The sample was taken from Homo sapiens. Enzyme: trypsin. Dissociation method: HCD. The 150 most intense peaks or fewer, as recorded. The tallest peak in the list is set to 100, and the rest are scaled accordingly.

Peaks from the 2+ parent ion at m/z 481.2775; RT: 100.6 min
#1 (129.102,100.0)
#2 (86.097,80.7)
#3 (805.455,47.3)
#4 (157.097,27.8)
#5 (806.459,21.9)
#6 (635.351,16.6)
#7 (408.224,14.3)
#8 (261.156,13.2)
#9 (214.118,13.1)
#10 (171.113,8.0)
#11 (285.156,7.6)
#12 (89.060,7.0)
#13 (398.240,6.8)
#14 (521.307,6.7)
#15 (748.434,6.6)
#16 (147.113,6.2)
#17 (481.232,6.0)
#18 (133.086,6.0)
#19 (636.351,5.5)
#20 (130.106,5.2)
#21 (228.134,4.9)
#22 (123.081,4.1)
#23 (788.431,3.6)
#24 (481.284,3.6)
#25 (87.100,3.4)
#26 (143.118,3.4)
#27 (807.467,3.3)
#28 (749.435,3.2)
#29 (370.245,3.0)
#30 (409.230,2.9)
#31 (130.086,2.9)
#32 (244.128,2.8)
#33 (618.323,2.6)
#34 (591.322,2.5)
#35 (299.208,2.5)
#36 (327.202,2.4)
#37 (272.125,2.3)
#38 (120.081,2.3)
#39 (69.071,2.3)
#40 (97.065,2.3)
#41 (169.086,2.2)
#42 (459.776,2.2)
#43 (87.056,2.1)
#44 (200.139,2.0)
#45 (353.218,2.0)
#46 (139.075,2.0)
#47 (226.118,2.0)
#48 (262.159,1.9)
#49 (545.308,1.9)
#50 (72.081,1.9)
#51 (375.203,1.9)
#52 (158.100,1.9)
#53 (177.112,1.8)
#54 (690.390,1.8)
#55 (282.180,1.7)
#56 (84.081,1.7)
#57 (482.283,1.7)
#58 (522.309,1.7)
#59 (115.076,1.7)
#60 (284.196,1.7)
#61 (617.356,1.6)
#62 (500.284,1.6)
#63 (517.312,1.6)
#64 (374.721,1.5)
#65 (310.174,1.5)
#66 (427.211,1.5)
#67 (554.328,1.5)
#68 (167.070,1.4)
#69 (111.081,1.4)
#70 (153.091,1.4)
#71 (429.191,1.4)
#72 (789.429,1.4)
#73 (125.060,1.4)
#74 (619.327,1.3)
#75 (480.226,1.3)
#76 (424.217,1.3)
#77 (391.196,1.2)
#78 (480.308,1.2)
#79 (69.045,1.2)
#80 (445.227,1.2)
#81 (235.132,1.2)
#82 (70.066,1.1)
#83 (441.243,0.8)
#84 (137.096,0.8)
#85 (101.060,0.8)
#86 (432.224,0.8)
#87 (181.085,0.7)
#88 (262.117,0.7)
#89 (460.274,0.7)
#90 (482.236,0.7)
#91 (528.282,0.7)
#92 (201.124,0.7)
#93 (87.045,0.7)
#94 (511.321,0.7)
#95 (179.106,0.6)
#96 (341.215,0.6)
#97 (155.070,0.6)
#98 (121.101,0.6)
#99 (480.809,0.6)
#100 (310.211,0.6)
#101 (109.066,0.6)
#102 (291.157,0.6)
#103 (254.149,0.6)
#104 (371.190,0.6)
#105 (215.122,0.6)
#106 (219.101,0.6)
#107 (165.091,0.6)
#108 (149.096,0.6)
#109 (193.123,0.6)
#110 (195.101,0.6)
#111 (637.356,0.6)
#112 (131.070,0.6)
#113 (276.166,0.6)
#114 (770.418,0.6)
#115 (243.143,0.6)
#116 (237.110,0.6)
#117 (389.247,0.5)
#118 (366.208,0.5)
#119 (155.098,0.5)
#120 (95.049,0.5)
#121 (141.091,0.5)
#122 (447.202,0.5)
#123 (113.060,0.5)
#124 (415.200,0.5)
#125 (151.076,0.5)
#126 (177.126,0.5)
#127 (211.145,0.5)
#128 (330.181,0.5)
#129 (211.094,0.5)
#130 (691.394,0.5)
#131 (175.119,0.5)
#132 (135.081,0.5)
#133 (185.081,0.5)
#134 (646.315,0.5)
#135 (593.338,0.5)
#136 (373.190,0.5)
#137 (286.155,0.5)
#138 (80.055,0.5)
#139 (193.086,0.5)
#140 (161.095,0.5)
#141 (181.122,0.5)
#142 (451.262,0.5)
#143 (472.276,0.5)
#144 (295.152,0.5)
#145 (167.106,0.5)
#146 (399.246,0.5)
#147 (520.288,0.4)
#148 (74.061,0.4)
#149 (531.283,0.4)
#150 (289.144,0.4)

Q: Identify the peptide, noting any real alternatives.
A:
1. [Carbamyl]-IGLNLFNK - 99%

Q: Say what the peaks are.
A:
84.081 → Imm-K-NH3
86.097 → Imm-L/I
87.056 → Imm-N
87.100 → Imm-L/I isotope
120.081 → Imm-F
129.102 → a1
130.086 → y1-NH3
130.106 → a1 isotope
143.118 → int. GL-CO
147.113 → y1
157.097 → b1
158.100 → b1 isotope
171.113 → int. GL
200.139 → int. LN-CO
214.118 → b2
215.122 → b2 isotope
228.134 → int. LN
243.143 → y2-H2O
244.128 → y2-NH3
261.156 → y2
262.117 → int. FN
262.159 → y2 isotope
285.156 → int. GLN
299.208 → a3
327.202 → b3
341.215 → int. LNL
366.208 → y6-NH3²⁺
374.721 → y6²⁺
375.203 → int. NLF
391.196 → y3-NH3
398.240 → int. GLNL
399.246 → int. GLNL isotope
408.224 → y3
409.230 → y3 isotope
424.217 → b4-NH3
441.243 → b4
472.276 → prec-H2O²⁺
521.307 → y4
522.309 → y4 isotope
554.328 → b5
618.323 → y5-NH3
619.327 → y5-NH3 isotope
635.351 → y5
636.351 → y5 isotope
637.356 → y5 2nd isotope
748.434 → y6
749.435 → y6 isotope
788.431 → y7-NH3
789.429 → y7-NH3 isotope
805.455 → y7
806.459 → y7 isotope
807.467 → y7 2nd isotope

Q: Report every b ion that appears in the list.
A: b1, b2, b3, b4 and b5.

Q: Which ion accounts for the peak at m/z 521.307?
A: Assignment for m/z 521.307: y4, i.e. the last 4 residues (LFNK), charge 1+.

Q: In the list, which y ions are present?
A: y1, y2, y3, y4, y5, y6 and y7.

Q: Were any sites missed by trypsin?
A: Zero.